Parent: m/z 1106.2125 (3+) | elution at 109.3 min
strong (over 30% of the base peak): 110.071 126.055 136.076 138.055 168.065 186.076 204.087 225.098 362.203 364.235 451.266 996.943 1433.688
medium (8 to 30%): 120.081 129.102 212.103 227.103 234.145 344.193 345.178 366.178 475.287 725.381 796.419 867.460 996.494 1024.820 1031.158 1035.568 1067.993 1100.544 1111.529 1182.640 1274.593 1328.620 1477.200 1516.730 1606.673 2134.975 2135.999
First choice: IIHSPLTIC[Carbamidomethyl]FPEYTGANKYDEAASYIQSK
Estimated probability: 99%
Formula: C150H226N36O47S | Monoisotopic mass: 3315.6122 Da | Mass error: +1.1 ppm | Intensity explained: 65% | Bonds covered: 15 of 28 | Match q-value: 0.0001 | Protein match: Guanine nucleotide-binding protein G(i) subunit alpha-2 (GNAI2, F6RQC9) | Protein's organism: Bos taurus | Observed mass: 3315.616 Da
Annotation: 110.071 (imm H) | 120.081 (imm F) | 129.102 (y1-H2O) | 136.076 (imm Y) | 225.098 (int(HS)) | 227.103 (int(PE)) | 234.145 (y2) | 344.193 (y3-H2O) | 345.178 (y3-NH3) | 362.203 (y3) | 364.235 (b3) | 451.266 (b4) | 475.287 (y4) | 725.381 (y6) | 796.419 (y7) | 867.460 (y8) | 996.494 (y9) | 1035.568 (b9) | 1067.993 (y19 2+) | 1100.544 (prec-NH3 3+) | 1111.529 (y10) | 1182.640 (b10) | 1274.593 (y11) | 1328.620 (y23 2+) | 1433.688 (y25 2+) | 1477.200 (y26 2+) | 1516.730 (y13) | 2134.975 (y19)

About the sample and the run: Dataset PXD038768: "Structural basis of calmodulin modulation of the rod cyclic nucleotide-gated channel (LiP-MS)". The sample under study is from Bos taurus. The sample: material: rod outer segment membranes. Digestion: trypsin. Fragmentation was carried out by HCD, with Orbitrap Exploris 480 as the instrument.